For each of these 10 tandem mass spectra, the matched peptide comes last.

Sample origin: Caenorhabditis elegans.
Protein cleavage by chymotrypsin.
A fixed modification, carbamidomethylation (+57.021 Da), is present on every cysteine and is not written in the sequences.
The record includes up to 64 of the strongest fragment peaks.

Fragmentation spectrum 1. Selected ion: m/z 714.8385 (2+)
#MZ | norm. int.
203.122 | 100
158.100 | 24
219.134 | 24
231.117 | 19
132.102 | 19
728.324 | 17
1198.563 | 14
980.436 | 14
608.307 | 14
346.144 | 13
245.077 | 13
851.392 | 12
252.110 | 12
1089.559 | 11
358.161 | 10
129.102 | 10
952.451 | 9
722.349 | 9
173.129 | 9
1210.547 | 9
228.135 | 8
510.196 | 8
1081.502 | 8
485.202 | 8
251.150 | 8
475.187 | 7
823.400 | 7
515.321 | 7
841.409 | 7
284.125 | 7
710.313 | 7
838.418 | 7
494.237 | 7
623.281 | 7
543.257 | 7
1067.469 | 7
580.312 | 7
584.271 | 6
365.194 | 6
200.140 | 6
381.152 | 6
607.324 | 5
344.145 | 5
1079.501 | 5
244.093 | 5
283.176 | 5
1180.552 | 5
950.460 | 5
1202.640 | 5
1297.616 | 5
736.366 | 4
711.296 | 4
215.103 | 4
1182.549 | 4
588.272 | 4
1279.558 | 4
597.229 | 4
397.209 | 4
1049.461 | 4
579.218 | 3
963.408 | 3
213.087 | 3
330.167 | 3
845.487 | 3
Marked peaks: 132.102 -> y_1, 219.134 -> y_2, 728.324 -> y_6, 841.409 -> y_7, 1198.563 -> y_10, 231.117 -> b_2, 346.144 -> b_3, 475.187 -> b_4, 588.272 -> b_5, 838.418 -> b_7, 952.451 -> b_8, 1081.502 -> b_9, 1210.547 -> b_10, 330.167 -> y_3-18, 710.313 -> y_6-18, 711.296 -> y_6-17, 823.400 -> y_7-18, 1180.552 -> y_10-18, 1279.558 -> b_11-18, 203.122 -> a_2, 1182.549 -> a_10, 215.103 -> internal VD, 244.093 -> internal NE, 245.077 -> internal DE, 251.150 -> internal LH, 252.110 -> internal HN, 344.145 -> internal VDE, 358.161 -> internal DEI, 365.194 -> internal LHN, 381.152 -> internal HNE, 494.237 -> internal LHNE, 510.196 -> internal HNEE
Candidates, best first:
  MVDEILHNEESL (confidence 99%)
Calculated monoisotopic mass: 1427.6602 Da
Share of listed intensity explained: 62%
Bonds covered: 10 of 11
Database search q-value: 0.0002
Species: Caenorhabditis elegans

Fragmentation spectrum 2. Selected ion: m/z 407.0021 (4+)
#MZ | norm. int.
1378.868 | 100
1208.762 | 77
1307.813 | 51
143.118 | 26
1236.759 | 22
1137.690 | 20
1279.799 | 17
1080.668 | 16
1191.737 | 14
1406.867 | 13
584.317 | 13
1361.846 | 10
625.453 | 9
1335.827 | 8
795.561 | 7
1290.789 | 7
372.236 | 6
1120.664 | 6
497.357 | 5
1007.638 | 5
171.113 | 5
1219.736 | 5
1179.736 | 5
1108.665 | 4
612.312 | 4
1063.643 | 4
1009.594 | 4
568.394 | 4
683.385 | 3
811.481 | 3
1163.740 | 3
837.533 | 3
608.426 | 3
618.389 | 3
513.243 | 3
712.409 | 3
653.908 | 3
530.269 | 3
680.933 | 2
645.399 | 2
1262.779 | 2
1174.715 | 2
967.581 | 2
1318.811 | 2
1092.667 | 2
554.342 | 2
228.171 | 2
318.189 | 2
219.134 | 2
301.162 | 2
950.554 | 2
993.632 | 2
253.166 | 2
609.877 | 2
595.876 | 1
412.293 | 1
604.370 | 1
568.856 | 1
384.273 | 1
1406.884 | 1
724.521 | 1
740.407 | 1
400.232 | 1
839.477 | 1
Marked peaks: 219.134 -> y_2, 171.113 -> b_2, 412.293 -> b_4, 568.394 -> b_5, 795.561 -> b_7, 1007.638 -> b_9, 1163.740 -> b_10, 1406.867 -> b_13, 645.399 -> b_12-18^2+, 143.118 -> a_2, 1378.868 -> a_13, 301.162 -> internal RSG, 384.273 -> internal RVK, 400.232 -> internal RSGV, 497.357 -> internal VKIR, 513.243 -> internal PDRSG, 612.312 -> internal PDRSGV
Candidates, best first:
  AVKIRVKPDRSGVVT (confidence 98%)
Calculated monoisotopic mass: 1623.9784 Da
Share of listed intensity explained: 34%
Bonds covered: 7 of 14
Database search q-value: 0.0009
Species: Caenorhabditis elegans

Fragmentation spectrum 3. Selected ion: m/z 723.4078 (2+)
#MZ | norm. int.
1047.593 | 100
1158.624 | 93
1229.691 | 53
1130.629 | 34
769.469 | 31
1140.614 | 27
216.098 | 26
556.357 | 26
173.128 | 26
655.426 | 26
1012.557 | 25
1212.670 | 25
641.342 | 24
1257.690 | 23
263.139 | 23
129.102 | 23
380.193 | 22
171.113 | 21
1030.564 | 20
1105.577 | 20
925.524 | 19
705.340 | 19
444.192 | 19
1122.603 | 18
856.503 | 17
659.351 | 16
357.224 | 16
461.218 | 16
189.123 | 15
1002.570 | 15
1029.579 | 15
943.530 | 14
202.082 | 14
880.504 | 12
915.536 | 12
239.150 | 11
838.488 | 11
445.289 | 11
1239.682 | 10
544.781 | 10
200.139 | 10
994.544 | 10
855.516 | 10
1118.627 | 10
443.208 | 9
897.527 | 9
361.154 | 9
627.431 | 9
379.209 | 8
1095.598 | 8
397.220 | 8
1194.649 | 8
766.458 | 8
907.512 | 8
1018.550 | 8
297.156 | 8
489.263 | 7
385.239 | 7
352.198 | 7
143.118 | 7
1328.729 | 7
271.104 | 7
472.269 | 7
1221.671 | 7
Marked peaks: 189.123 -> y_2, 1018.550 -> y_10, 357.224 -> b_3, 556.357 -> b_5, 655.426 -> b_6, 769.469 -> b_7, 385.239 -> b_7^2+, 856.503 -> b_8, 943.530 -> b_9, 472.269 -> b_9^2+, 1030.564 -> b_10, 1158.624 -> b_11, 1257.690 -> b_12, 1328.729 -> b_13, 171.113 -> y_2-18, 838.488 -> b_8-18, 925.524 -> b_9-18, 1012.557 -> b_10-18, 1140.614 -> b_11-18, 1239.682 -> b_12-18, 173.128 -> a_2, 627.431 -> a_6, 915.536 -> a_9, 1002.570 -> a_10, 1130.629 -> a_11, 1229.691 -> a_12
Candidates, best first:
  TVRAKVNSSSQVAV (confidence 99%)
Calculated monoisotopic mass: 1444.7998 Da
Share of listed intensity explained: 50%
Bonds covered: 11 of 13
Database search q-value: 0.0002
Species: Caenorhabditis elegans

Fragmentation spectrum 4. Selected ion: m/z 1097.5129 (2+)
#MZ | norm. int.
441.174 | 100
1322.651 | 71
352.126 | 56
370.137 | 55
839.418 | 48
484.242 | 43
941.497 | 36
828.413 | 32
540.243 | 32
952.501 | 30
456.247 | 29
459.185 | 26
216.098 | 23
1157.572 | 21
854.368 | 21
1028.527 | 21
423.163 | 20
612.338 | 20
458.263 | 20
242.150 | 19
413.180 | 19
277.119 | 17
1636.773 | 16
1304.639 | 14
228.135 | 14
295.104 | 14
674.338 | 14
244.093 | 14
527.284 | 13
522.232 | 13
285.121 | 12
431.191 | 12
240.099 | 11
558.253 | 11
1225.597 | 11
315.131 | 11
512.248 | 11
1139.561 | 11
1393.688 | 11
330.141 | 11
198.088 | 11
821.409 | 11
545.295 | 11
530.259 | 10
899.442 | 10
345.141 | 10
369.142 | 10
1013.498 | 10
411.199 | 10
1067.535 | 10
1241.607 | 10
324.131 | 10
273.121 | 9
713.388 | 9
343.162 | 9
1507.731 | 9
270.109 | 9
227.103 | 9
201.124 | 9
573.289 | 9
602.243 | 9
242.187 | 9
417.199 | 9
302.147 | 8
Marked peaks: 839.418 -> y_7, 952.501 -> y_8, 1067.535 -> y_9, 1225.597 -> y_11, 1322.651 -> y_12, 1393.688 -> y_13, 1507.731 -> y_14, 1636.773 -> y_15, 244.093 -> b_3, 459.185 -> b_6, 558.253 -> b_7, 277.119 -> y_2-18, 821.409 -> y_7-18, 1304.639 -> y_12-18, 370.137 -> b_5-18, 441.174 -> b_6-18, 540.243 -> b_7-18, 854.368 -> b_10-18, 216.098 -> a_3, 431.191 -> a_6, 530.259 -> a_7, 201.124 -> internal LS, 228.135 -> internal GAV, 242.187 -> internal IK, 273.121 -> internal GSGA, 315.131 -> internal ENA, 343.162 -> internal VEN, 417.199 -> internal TDLS, 458.263 -> internal DIKT, 484.242 -> internal PSADI, 612.338 -> internal PSADIK
Candidates, best first:
  EGGSGAVENAPSADIKTDLSEF (confidence 90%)
Calculated monoisotopic mass: 2193.0073 Da
Share of listed intensity explained: 58%
Bonds covered: 10 of 21
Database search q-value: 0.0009
Species: Caenorhabditis elegans

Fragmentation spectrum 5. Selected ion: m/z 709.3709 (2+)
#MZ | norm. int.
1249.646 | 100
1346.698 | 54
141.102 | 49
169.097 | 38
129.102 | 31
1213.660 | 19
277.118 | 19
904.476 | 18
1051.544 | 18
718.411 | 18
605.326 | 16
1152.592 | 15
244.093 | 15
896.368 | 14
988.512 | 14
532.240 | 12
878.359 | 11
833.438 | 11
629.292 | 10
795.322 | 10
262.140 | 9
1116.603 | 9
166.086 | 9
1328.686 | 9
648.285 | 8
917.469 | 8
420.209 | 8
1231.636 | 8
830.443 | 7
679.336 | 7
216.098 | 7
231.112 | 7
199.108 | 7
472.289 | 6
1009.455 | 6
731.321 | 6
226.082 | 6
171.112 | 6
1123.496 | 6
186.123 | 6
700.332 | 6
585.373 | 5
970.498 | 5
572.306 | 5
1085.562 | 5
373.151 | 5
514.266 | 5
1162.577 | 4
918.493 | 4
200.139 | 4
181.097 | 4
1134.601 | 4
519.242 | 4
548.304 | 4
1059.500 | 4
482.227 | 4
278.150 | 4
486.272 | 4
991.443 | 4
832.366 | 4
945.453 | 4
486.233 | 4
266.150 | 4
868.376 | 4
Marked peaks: 262.140 -> y_2, 420.209 -> y_4, 548.304 -> y_5, 605.326 -> y_6, 718.411 -> y_7, 833.438 -> y_8, 904.476 -> y_9, 1051.544 -> y_10, 1152.592 -> y_11, 1249.646 -> y_12, 1346.698 -> y_13, 169.097 -> b_2, 266.150 -> b_3, 514.266 -> b_5, 700.332 -> b_7, 1085.562 -> b_11, 1231.636 -> y_12-18, 1328.686 -> y_13-18, 141.102 -> a_2, 486.272 -> a_5, 171.112 -> internal LG, 181.097 -> internal PT-18, 186.123 -> internal GK, 199.108 -> internal PT, 200.139 -> internal AK, 532.240 -> internal PTFAD, 629.292 -> internal PPTFAD
Candidates, best first:
  APPTFADLGKSAKD (confidence 99%)
Calculated monoisotopic mass: 1416.7249 Da
Share of listed intensity explained: 60%
Bonds covered: 12 of 13
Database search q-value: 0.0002
Species: Caenorhabditis elegans

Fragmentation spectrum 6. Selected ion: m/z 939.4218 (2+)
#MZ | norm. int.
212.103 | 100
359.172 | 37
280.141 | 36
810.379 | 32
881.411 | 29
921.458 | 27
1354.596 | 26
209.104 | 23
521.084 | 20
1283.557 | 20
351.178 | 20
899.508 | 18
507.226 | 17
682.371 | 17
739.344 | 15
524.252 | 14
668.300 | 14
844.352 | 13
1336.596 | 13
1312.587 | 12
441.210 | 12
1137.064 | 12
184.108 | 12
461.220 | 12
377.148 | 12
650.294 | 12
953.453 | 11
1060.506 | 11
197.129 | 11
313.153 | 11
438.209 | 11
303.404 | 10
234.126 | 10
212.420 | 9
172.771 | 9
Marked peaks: 313.153 -> y_2, 524.252 -> y_4, 209.104 -> b_2, 280.141 -> b_3, 351.178 -> b_4, 438.209 -> b_5, 668.300 -> b_7, 739.344 -> b_8, 810.379 -> b_9, 881.411 -> b_10, 441.210 -> b_10^2+, 1283.557 -> b_14, 1354.596 -> b_15, 507.226 -> y_4-17, 650.294 -> b_7-18, 184.108 -> internal PN-28, 212.103 -> internal PN, 359.172 -> internal PNF
Candidates, best first:
  AHAASTQ(+0.98)AAAATDDAPNFF (confidence 98%)
Calculated monoisotopic mass: 1876.8228 Da
Share of listed intensity explained: 66%
Bonds covered: 11 of 18
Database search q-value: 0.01
Species: Caenorhabditis elegans

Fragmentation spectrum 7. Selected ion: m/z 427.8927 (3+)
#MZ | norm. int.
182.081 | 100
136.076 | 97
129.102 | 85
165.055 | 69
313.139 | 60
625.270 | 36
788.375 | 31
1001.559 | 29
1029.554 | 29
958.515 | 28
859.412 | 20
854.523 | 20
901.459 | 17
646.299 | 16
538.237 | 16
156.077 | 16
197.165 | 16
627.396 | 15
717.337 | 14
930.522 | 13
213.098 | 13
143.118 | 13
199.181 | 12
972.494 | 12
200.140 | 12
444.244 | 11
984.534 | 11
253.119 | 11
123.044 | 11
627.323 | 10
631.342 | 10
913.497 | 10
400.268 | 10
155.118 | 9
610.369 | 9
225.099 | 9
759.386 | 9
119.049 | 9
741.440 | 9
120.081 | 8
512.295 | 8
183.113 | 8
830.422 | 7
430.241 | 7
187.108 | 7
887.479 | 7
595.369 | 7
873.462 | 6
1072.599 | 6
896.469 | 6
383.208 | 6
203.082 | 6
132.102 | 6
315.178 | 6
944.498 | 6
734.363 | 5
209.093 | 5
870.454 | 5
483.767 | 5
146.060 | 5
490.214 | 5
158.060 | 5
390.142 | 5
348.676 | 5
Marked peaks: 182.081 -> y_1, 253.119 -> y_2, 887.479 -> b_7, 444.244 -> b_7^2+, 958.515 -> b_8, 1029.554 -> b_9, 870.454 -> b_7-17, 930.522 -> a_8, 1001.559 -> a_9, 136.076 -> Y immonium
Candidates, best first:
  KIKMRDDAAAY (confidence 90%)
Calculated monoisotopic mass: 1280.6547 Da
Share of listed intensity explained: 31%
Bonds covered: 4 of 10
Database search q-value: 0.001
Species: Caenorhabditis elegans

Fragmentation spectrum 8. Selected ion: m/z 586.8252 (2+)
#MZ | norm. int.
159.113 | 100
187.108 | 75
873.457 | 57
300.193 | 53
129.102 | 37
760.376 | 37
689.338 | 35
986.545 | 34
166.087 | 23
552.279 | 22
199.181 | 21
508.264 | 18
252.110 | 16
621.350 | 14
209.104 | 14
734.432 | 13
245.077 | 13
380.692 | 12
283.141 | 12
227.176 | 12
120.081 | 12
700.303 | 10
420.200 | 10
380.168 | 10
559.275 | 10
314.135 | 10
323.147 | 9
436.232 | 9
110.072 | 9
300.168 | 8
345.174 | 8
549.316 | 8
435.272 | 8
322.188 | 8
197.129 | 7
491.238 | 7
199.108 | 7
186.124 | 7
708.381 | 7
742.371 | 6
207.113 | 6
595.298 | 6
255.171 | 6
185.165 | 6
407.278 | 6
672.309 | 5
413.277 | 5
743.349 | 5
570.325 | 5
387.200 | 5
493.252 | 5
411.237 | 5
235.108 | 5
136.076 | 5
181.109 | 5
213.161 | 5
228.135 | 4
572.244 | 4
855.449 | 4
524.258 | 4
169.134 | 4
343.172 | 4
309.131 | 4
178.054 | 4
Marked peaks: 166.087 -> y_1, 552.279 -> y_5, 689.338 -> y_6, 345.174 -> y_6^2+, 760.376 -> y_7, 380.692 -> y_7^2+, 873.457 -> y_8, 986.545 -> y_9, 187.108 -> b_2, 300.193 -> b_3, 413.277 -> b_4, 235.108 -> y_2-18, 672.309 -> y_6-17, 742.371 -> y_7-18, 743.349 -> y_7-17, 855.449 -> y_8-18, 159.113 -> a_2, 181.109 -> internal AH-28, 185.165 -> internal VI-28, 186.124 -> internal GK, 199.181 -> internal II-28, 209.104 -> internal AH, 213.161 -> internal VI, 227.176 -> internal II, 252.110 -> internal HN, 300.168 -> internal NGK, 309.131 -> internal HNG, 322.188 -> internal IAH, 323.147 -> internal AHN, 380.168 -> internal AHNG, 387.200 -> internal NGKS, 435.272 -> internal IIAH, 436.232 -> internal IAHN, 110.072 -> H immonium, 120.081 -> F immonium
Candidates, best first:
  SVIIAHNGKSF (confidence 99%)
Calculated monoisotopic mass: 1171.6350 Da
Share of listed intensity explained: 72%
Bonds covered: 6 of 10
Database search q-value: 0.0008
Species: Caenorhabditis elegans

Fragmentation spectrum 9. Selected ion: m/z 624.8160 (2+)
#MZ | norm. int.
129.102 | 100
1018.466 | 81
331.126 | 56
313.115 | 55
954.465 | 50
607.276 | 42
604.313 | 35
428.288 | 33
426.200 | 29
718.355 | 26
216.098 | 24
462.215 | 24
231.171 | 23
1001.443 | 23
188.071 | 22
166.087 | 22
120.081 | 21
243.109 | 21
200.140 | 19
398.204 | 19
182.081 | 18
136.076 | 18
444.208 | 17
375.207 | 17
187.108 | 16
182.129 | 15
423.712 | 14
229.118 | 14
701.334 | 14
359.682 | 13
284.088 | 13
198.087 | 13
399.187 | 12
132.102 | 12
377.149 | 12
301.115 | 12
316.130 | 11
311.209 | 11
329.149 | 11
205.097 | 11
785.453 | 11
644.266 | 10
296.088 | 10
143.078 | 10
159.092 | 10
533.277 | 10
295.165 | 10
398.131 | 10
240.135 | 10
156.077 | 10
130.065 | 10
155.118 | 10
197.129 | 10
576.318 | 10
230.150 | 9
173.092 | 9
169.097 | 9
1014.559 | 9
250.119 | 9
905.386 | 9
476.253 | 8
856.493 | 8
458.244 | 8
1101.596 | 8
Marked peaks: 132.102 -> y_1, 231.171 -> y_2, 375.207 -> b_3, 476.253 -> b_4, 533.277 -> b_5, 604.313 -> b_6, 718.355 -> b_7, 359.682 -> b_7^2+, 423.712 -> b_8^2+, 1018.466 -> b_10, 311.209 -> b_3-64, 458.244 -> b_4-18, 701.334 -> b_7-17, 954.465 -> b_10-64, 1001.443 -> b_10-17, 576.318 -> a_6, 243.109 -> internal GAN, 301.115 -> internal QGD, 377.149 -> internal M(+15.99)TGA
Candidates, best first:
  KVM(+15.99)TGANQGDVL (confidence 99%)
Calculated monoisotopic mass: 1247.6180 Da
Share of listed intensity explained: 33%
Bonds covered: 8 of 11
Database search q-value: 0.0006
Species: Caenorhabditis elegans

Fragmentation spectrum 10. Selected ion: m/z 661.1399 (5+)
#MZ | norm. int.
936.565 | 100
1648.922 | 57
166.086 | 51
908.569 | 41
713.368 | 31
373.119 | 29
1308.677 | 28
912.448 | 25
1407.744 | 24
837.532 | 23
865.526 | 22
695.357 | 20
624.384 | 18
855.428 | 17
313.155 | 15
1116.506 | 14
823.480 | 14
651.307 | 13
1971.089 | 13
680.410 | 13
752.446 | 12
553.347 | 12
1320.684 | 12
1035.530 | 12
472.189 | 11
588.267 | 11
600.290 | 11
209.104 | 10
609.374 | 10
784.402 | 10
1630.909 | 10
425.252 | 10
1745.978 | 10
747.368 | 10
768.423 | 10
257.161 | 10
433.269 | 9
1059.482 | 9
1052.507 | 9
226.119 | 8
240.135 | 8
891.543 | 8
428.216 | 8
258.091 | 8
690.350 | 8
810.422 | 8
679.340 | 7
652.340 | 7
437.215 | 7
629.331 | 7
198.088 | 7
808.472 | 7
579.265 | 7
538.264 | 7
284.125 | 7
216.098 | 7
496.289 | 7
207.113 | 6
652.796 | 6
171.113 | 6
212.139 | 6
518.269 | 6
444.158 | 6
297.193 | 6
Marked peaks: 166.086 -> y_1, 313.155 -> y_2, 629.331 -> y_5, 855.428 -> y_7, 428.216 -> y_7^2+, 912.448 -> y_8, 1059.482 -> y_9, 1116.506 -> y_10, 257.161 -> b_3, 425.252 -> b_5, 553.347 -> b_6, 624.384 -> b_7, 752.446 -> b_9, 865.526 -> b_10, 433.269 -> b_10^2+, 936.565 -> b_11, 1308.677 -> b_14, 1407.744 -> b_15, 768.423 -> b_16^2+, 1648.922 -> b_17, 1745.978 -> b_18, 1971.089 -> b_20, 1052.507 -> y_10-64, 240.135 -> b_3-17, 1630.909 -> b_17-18, 837.532 -> a_10, 908.569 -> a_11, 198.088 -> internal NT-18, 216.098 -> internal NT, 226.119 -> internal PQ, 258.091 -> internal PC, 284.125 -> internal GPE, 297.193 -> internal PAK, 373.119 -> internal PCD, 437.215 -> internal PPQN, 444.158 -> internal APCD, 472.189 -> internal PCDV, 496.289 -> internal PAKAGA, 538.264 -> internal PPQNT, 690.350 -> internal PEKTSF, 713.368 -> internal PCDVKL
Candidates, best first:
  KGAPAKAGAIAPCDVKLPPQNTGM(+15.99)GPEKTSFF (confidence 99%)
Calculated monoisotopic mass: 3300.6635 Da
Share of listed intensity explained: 77%
Bonds covered: 20 of 31
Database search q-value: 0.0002
Species: Caenorhabditis elegans